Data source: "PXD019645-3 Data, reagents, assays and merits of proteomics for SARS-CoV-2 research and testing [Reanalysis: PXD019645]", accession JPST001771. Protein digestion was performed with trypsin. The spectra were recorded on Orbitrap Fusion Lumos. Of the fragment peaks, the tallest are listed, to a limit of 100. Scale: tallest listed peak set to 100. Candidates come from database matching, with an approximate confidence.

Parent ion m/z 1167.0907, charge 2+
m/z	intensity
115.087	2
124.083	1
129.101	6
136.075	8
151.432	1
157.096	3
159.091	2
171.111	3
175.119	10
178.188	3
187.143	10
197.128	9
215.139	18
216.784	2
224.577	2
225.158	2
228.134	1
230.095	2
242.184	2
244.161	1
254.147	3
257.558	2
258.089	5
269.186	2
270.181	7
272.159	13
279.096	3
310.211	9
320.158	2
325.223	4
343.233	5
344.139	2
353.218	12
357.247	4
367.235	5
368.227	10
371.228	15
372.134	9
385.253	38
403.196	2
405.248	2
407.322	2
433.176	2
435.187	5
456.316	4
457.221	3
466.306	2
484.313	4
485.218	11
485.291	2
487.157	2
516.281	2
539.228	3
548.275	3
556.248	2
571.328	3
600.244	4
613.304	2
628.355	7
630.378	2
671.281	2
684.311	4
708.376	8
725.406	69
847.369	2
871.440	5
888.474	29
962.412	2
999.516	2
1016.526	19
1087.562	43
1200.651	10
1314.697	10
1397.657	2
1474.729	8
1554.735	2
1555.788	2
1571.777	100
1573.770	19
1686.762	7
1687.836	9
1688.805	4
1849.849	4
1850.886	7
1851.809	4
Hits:
- ITIGVYDPC[Carbamidomethyl]NLAQYPGWPLR - 0.99
Mods: carbamidomethylation on C9
Elemental formula: C108H161N27O29S
Bond coverage: 14 of 19
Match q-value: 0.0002
Measured neutral mass: 2332.167 Da
Stretches of unproven order: I1-T2, I3-V5, Y6-D7, P18-L19
Matched peaks: 175.119 is y1, 385.253 is y3, 571.328 is y4, 628.355 is y5, 725.406 is y6, 888.474 is y7, 1016.526 is y8, 1087.562 is y9, 1200.651 is y10, 1314.697 is y11, 1474.729 is y12, 1571.777 is y13, 1849.849 is y15, 215.139 is b2, 484.313 is b5, 368.227 is y3-NH3, 708.376 is y6-NH3, 871.440 is y7-NH3, 999.516 is y8-NH3, 1554.735 is y13-NH3, 197.128 is b2-H2O, 310.211 is b3-H2O, 367.235 is b4-H2O, 466.306 is b5-H2O, 1687.836 is b15-H2O, 1688.805 is b15-NH3, 187.143 is a2, 456.316 is a5, 129.101 is int(GV-CO), 157.096 is int(GV), 171.111 is int(IG), 228.134 is int(NL), 230.095 is int(PC[Carbamidomethyl]-CO), 254.147 is int(TIG-H2O), 258.089 is int(PC[Carbamidomethyl]), 270.181 is int(IGV), 272.159 is int(TIG), 279.096 is int(YD), 320.158 is int(GVY), 371.228 is int(TIGV), 372.134 is int(PC[Carbamidomethyl]N), 435.187 is int(GVYD), 485.218 is int(PC[Carbamidomethyl]NL), 487.157 is int(DPC[Carbamidomethyl]N), 684.311 is int(PC[Carbamidomethyl]NLAQ), 136.075 is imm Y, 159.091 is imm W